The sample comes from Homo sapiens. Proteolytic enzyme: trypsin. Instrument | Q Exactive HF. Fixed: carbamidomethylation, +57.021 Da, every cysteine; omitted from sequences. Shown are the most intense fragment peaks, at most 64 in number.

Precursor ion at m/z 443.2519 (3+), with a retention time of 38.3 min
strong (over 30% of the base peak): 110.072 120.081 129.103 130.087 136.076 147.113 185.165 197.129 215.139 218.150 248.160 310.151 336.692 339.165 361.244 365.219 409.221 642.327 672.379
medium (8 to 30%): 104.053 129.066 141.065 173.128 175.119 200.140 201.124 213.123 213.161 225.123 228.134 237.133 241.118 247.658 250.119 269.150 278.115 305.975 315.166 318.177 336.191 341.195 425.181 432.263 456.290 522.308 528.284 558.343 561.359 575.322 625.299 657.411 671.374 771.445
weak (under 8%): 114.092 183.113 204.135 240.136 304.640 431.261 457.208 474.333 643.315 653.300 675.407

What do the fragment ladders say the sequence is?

For the precursor at m/z 443.2519 in charge state 3+, the neutral mass is 1326.734 Da.

y series, C-terminal end first, starting from the mass of water plus a proton (19.018):
y1 147.113: +128.095 = K
y2 248.160: +101.047 = T
y3 361.244: +113.084 = L/I
y4 474.333: +113.089 = L/I
y5 561.359: +87.026 = S
y6 675.407: +114.048 = N
Last y ion to MH+: 652.33 = an unassigned stretch

b ions in order from the N-terminus, measured from a proton (1.007):
b? 310.151: +309.144 = an unassigned stretch
b? 409.221: +99.070 = V
b? 522.308: +113.087 = L/I

Between the cleavages of b 522.308 and y 675.407, by the precursor mass: 131.03 = M

So far the sequence reads [309.144]VLMNSLLTK, with masses in place of the unread parts. L is written for L/I.

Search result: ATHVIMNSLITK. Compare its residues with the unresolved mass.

ATH weighs 309.144, for the gap of 309.144.
Total: 1326.733 Da calculated, 1326.734 Da from the precursor.

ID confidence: confident
Labelled peaks:
y1: 147.113
y2: 248.160
y3: 361.244
y4: 474.333
y5: 561.359
y6: 675.407
b3: 310.151
b4: 409.221
b5: 522.308
y1-18: 129.103
y1-17: 130.087
int. NSL: 315.166
imm(M): 104.053
imm(H): 110.072